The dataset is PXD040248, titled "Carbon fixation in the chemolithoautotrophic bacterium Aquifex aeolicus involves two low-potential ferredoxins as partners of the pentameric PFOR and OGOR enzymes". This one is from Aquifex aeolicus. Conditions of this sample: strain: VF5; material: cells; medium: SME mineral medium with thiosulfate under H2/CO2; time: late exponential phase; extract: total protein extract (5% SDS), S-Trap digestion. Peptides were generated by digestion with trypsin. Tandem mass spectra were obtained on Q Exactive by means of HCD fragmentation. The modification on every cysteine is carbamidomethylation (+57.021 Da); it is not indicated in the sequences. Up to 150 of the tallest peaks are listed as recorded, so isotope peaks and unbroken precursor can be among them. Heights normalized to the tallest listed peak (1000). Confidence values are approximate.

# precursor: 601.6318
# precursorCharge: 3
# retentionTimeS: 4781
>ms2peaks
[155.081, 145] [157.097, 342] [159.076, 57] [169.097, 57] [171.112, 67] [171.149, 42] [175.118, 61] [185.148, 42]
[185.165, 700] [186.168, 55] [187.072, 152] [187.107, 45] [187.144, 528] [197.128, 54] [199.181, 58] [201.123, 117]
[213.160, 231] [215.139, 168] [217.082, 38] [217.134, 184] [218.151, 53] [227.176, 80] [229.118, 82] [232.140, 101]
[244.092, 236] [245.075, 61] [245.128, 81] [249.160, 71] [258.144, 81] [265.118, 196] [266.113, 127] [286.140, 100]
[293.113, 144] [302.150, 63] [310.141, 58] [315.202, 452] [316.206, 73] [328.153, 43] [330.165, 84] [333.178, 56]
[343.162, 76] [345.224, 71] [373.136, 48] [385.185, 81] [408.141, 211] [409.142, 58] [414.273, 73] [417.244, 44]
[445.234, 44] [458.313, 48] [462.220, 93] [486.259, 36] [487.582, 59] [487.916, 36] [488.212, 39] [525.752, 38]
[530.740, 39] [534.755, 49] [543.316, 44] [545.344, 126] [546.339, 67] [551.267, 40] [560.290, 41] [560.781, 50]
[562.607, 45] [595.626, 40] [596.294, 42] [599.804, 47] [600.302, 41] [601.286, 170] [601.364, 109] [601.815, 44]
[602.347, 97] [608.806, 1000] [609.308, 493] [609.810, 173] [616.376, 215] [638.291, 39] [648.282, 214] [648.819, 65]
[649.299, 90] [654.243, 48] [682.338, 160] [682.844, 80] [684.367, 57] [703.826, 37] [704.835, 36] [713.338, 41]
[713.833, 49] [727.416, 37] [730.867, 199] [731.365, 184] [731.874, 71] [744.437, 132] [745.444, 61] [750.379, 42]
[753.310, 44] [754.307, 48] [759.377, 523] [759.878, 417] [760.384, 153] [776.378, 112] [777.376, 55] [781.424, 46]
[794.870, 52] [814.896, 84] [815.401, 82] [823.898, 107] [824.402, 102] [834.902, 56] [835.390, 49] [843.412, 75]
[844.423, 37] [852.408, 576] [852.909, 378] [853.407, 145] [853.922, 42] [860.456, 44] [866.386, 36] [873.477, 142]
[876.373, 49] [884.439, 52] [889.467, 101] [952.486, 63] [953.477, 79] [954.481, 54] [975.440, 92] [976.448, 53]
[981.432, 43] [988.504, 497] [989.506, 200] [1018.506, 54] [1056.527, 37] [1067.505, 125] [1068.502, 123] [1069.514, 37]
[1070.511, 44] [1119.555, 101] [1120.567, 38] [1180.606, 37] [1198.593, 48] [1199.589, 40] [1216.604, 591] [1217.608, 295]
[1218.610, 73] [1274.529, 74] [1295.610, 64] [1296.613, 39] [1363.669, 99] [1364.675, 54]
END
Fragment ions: 333.178 -> y3, 462.220 -> y4, 648.282 -> y6, 776.378 -> y7, 889.467 -> y8, 445.234 -> y8^2, 1018.506 -> y9, 1119.555 -> y10, 1216.604 -> y11, 608.806 -> y11^2, 1363.669 -> y12, 682.338 -> y12^2, 730.867 -> y13^2, 759.377 -> y14^2, 823.898 -> y15^2, 852.408 -> y16^2, 157.097 -> b2, 286.140 -> b3, 343.162 -> b4, 1198.593 -> y11-18, 599.804 -> y11-18^2, 750.379 -> y14-18^2, 814.896 -> y15-18^2, 843.412 -> y16-18^2, 258.144 -> a3, 595.626 -> parent-18^3, 244.092 -> int. GEG, 302.150 -> int. GPF, 310.141 -> int. PTE-18, 328.153 -> int. PTE, 373.136 -> int. GEEG, 600.302 -> y11-18^2 iso1, 609.308 -> y11^2 iso1, 609.810 -> y11^2 iso2, 682.844 -> y12^2 iso1, 731.365 -> y13^2 iso1, 759.878 -> y14^2 iso1, 760.384 -> y14^2 iso2, 777.376 -> y7 iso1, 815.401 -> y15-18^2 iso1, 824.402 -> y15^2 iso1, 852.909 -> y16^2 iso1, 853.407 -> y16^2 iso2, 1120.567 -> y10 iso1, 1199.589 -> y11-18 iso1, 1217.608 -> y11 iso1, 1218.610 -> y11 iso2, 1364.675 -> y12 iso1
Peptide matches:
- VGEGPFPTELKGEEGEK: 99%
Precursor mass error: +0.1 ppm; Matched intensity: 46%; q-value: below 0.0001; Protein: Adenylosuccinate synthetase (purA, O67321); Residues: 270-286; Taxon: Aquifex aeolicus; Residues the ladder does not order: G12-E13, G15-K17